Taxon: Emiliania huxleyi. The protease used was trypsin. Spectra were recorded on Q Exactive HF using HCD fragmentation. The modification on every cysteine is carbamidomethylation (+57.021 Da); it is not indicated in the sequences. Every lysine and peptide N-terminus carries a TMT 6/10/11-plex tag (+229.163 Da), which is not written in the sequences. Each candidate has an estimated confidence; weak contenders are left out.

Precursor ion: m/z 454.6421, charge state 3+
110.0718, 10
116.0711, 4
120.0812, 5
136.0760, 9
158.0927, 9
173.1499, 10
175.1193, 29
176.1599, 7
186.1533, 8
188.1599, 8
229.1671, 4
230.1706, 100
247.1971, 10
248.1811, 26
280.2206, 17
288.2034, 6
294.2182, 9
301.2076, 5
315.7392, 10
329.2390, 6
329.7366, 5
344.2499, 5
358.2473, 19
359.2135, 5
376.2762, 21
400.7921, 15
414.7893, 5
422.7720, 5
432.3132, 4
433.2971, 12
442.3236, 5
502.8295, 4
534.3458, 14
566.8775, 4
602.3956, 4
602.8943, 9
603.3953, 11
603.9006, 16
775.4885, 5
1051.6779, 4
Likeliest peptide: KAGITGK (99%)
Mods: only the fixed ones
Elemental formula: C53[13C]12H115N12[15N]3O15
Calculated monoisotopic mass: 1360.9011 Da
Mass error: +2.5 ppm
Cleavages seen: 6 of 6
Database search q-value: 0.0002
Observed mass: 1360.904 Da
Residues whose order the peaks leave open: none
Labelled peaks: 230.1706 [intact tag], 294.2182 [b1++], 329.7366 [b2++], 358.2473 [b3++], 376.2762 [y1], 414.7893 [b4++], 433.2971 [y2], 534.3458 [y3], 775.4885 [y6]